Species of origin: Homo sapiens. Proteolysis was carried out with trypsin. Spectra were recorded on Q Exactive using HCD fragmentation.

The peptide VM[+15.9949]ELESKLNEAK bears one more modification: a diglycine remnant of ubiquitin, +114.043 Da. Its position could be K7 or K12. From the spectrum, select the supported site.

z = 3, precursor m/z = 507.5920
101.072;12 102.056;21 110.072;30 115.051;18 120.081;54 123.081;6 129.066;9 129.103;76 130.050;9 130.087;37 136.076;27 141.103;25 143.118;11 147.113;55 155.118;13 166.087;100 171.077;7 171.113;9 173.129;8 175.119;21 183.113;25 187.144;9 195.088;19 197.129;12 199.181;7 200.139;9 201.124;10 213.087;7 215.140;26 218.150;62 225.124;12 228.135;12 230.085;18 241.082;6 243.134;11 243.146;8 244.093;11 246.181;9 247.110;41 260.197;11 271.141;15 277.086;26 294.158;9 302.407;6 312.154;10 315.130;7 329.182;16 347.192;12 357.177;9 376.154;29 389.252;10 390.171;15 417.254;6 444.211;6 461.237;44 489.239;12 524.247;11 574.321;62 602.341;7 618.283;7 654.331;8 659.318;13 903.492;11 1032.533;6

The answer is K7, corresponding to VM[+15.9949]ELESK[+114.0429]LNEAK. Agreement with y1 at 147.113, y2 at 218.150 and y5 at 574.321 is found for K7 but not for K12.

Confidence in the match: 99%
Labelled peaks: 102.056 -> E immonium; 129.103 -> y1-H2O; 130.087 -> y1-NH3; 147.113 -> y1; 183.113 -> b2-CH4SO; 200.139 -> y2-H2O; 201.124 -> y2-NH3; 218.150 -> y2; 247.110 -> b2; 312.154 -> b3-CH4SO; 315.130 -> NEA internal; 329.182 -> y3-H2O; 347.192 -> y3; 357.177 -> LNE internal; 376.154 -> b3; 390.171 -> M[+15.9949]EL internal; 444.211 -> y4-NH3; 461.237 -> y4; 489.239 -> b4; 574.321 -> y5; 618.283 -> b5; 903.492 -> y7; 1032.533 -> y8